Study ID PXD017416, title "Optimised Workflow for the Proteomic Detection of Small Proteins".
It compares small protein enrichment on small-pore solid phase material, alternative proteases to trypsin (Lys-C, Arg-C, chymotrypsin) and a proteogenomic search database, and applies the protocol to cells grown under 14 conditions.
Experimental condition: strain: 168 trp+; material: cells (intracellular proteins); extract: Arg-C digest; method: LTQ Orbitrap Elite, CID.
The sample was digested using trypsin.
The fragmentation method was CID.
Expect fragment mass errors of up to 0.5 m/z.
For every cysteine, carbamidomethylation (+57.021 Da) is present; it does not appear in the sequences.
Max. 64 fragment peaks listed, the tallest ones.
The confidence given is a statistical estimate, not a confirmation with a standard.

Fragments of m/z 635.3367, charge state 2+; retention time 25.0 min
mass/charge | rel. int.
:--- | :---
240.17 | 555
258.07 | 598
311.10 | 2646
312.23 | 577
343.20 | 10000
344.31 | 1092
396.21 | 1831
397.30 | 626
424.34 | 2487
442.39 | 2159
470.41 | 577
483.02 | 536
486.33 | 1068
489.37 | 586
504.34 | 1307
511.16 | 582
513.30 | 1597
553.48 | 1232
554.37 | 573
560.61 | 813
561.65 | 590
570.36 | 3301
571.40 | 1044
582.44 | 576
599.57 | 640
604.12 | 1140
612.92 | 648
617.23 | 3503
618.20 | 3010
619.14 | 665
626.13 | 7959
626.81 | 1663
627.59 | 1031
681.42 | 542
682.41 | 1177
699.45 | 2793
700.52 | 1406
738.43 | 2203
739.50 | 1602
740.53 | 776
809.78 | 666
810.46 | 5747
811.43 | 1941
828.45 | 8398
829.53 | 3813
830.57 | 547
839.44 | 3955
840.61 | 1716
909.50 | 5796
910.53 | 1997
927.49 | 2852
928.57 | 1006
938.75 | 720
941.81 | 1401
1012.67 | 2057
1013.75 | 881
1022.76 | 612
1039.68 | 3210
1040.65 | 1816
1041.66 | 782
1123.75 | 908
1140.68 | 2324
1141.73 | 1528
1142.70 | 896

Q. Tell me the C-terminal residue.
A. Lysine (K).

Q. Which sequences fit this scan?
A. EQAIEEGAVPVK - 0.99

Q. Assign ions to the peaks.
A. 343.20 (y3 +PVK), 442.39 (y4 +V), 513.30 (y5 +A), 570.36 (y6 +G), 699.45 (y7 +E), 828.45 (y8 +E), 1012.67 (y10 +AI), 1140.68 (y11 +Q), 258.07 (b2 +EQ), 927.49 (b9), 681.42 (y7-18), 240.17 (b2-18), 311.10 (b3-18), 810.46 (b8-18), 909.50 (b9-18), 424.34 (y4-18 or b4-18), 682.41 (y7-17 or b6-18), 626.13 (prec-18^2), 700.52 (y7 M+1), 829.53 (y8 M+1), 910.53 (b9-18 M+1), 928.57 (b9 M+1), 1013.75 (y10 M+1), 1141.73 (y11 M+1)

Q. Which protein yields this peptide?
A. Benzaldehyde dehydrogenase YfmT (yfmT, O06478), residues 343 to 354.

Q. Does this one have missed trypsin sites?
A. None present.

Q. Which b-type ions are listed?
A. b2 and b9.